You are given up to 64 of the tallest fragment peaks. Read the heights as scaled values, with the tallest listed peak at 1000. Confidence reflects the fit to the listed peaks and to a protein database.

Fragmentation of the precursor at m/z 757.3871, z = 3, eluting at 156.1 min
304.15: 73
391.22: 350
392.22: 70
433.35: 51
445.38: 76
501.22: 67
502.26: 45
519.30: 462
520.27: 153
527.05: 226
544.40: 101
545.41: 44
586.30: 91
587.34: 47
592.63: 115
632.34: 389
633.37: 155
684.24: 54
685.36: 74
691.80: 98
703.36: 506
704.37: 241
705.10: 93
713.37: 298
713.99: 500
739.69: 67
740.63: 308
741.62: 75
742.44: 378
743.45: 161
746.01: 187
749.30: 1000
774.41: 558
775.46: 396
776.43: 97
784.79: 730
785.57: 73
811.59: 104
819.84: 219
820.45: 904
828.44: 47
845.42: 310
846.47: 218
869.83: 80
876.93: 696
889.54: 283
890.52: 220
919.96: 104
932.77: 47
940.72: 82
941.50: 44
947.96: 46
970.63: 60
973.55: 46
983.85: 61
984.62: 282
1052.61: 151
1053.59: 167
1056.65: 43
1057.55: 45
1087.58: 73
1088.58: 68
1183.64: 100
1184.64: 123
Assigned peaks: 304.15 y2, 391.22 y3, 392.22 y3 isotope, 501.22 y4-H2O, 519.30 y4, 520.27 y4 isotope, 544.40 y10++, 586.30 b3, 587.34 b3 isotope, 632.34 y5, 633.37 y5 isotope, 685.36 y6-H2O, 691.80 y12++, 703.36 y6, 704.37 y6 isotope, 713.37 b10++, 742.44 b5, 743.45 b5 isotope, 749.30 b11++, 774.41 y7, 784.79 b12++, 819.84 b13++, 828.44 y8-NH3, 845.42 y8, 846.47 y8 isotope, 876.93 b14++, 889.54 b6, 940.72 b15++, 973.55 y9, 1052.61 b7, 1087.58 y10, 1183.64 b8
Best hit: (tmt)-NEIGVFYMNQAAALQSER 99%
Modified residues: a TMT 6/10/11-plex tag on the N-terminus
Chemical formula: C96[13C]4H157N26[15N]O31S
Monoisotopic mass: 2269.1364 Da
Share of listed intensity explained: 63%
From protein: Erythroid differentiation-related factor 1 (EDRF1, Q3B7T1)
Residues: 845-862

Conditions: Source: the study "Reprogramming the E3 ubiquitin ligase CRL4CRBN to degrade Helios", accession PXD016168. organism=Homo sapiens. The sample: run type: fraction series; strain: Jurkat; material: cells; health: T-cell acute lymphoblastic leukemia cell line; time: 4 hours; tmt channels: vehicle (DMSO) x3, ALV1 1 µM, ALV2 1 µM; fraction: 7. Enzyme: trypsin. Acquisition details: instrument Orbitrap Fusion Lumos, fragmentation CID. Fragment tolerance: 0.5 m/z.